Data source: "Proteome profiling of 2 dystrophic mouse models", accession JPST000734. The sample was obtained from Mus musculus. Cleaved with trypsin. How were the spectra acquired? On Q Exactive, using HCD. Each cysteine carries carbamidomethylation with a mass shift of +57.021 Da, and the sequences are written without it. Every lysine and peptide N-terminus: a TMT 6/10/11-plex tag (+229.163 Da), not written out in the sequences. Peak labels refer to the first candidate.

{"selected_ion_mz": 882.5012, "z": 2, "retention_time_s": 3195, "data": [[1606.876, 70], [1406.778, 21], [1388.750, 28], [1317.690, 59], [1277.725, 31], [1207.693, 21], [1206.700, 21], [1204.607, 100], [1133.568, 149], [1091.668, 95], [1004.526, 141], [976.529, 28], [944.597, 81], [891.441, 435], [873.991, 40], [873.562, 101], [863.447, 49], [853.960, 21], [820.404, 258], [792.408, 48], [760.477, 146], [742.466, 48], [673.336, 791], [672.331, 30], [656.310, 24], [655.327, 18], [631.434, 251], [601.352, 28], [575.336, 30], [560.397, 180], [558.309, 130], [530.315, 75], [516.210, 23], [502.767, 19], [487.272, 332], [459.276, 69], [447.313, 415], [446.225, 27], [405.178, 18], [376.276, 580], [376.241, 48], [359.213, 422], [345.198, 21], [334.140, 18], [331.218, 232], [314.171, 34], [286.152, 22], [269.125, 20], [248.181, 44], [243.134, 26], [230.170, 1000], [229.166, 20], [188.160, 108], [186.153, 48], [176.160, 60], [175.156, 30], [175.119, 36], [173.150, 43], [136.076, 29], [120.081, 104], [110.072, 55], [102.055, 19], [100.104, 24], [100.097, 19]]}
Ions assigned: tag ion (230.170), b4 (673.336), y1 (376.276), b6 (891.441), b1 (359.213), y2 (447.313), b2 (487.272), b5 (820.404), y4 (631.434), a1 (331.218), y3 (560.397), b8 (1133.568), y5 (760.477), b7 (1004.526), b3 (558.309), Imm-F (120.081), y6 (873.562), b9 (1204.607), y8 (1091.668), y7 (944.597), a3 (530.315), a2 (459.276), b10 (1317.690), a6 (863.447), a5 (792.408), y5-H2O (742.466), parent-NH3(2+) (873.991), internal AIE (314.171), y10 (1277.725), a7 (976.529), internal IE (243.134), b4-NH3 (656.310), y9 iso1 (1207.693), y9 (1206.700), Imm-E (102.055), internal ADFA (405.178), b4-H2O (655.327), internal ADF (334.140)
Best candidate: EQADFAIEALAK
Confidence: 75%
Other contenders: EQADFALEALAK (prob. 25%)